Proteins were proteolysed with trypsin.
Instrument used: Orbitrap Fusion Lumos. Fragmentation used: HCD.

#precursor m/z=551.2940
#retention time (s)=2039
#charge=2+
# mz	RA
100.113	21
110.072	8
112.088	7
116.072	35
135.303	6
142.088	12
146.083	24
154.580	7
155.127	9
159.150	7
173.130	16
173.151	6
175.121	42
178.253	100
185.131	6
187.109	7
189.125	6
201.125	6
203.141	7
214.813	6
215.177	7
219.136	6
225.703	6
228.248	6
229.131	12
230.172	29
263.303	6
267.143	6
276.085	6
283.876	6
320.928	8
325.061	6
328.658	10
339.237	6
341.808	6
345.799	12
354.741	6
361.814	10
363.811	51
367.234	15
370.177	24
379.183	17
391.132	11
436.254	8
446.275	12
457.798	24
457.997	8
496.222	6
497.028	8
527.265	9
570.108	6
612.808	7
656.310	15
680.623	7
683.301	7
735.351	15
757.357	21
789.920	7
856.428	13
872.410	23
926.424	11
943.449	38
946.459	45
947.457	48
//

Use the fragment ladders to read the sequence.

In neutral form, the 2+ precursor at m/z 551.2940 has a mass of 1100.573 Da.

In the y series, reading runs from the C-terminus and begins at water plus a proton (19.018):
y1 175.121: +156.103 = R
y? 446.275: +271.154 = a gap, not read here
y? 735.351: +289.076 = perhaps C(+57.02) + E (order unknown)
MH+ exceeds the last y ion by 366.23, corresponding to H with the terminal +229.16

b series (read from the N-terminus; start 1.007, a proton):
b1 367.234: +366.227 = H with the terminal +229.16
b2 527.265: +160.031 = C(+57.02)
b3 656.310: +129.045 = E
b4 757.357: +101.047 = T
b5 856.428: +99.071 = V
Spacing between the final b ion and MH+ minus water: 227.14 = perhaps A + R, or L/I + N, or Q + V (order unknown)

Joining the ladders at b 856.428 and y 175.121: 71.04 = A

The sequence assigned to this spectrum is [TMT6plex]-HC[Carbamidomethyl]ETVAR, and its computed mass is 1100.560 Da.

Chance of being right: 0.99
Ions assigned: 110.072 Imm-H | 112.088 Imm-R-NH3 | 175.121 y1 | 229.131 y2-NH3 | 230.172 whole tag | 339.237 a1 | 367.234 b1 | 370.177 b4-H2O++ | 379.183 b4++ | 391.132 C[Carbamidomethyl]ET internal | 446.275 y4 | 527.265 b2 | 656.310 b3 | 735.351 y6 | 757.357 b4 | 856.428 b5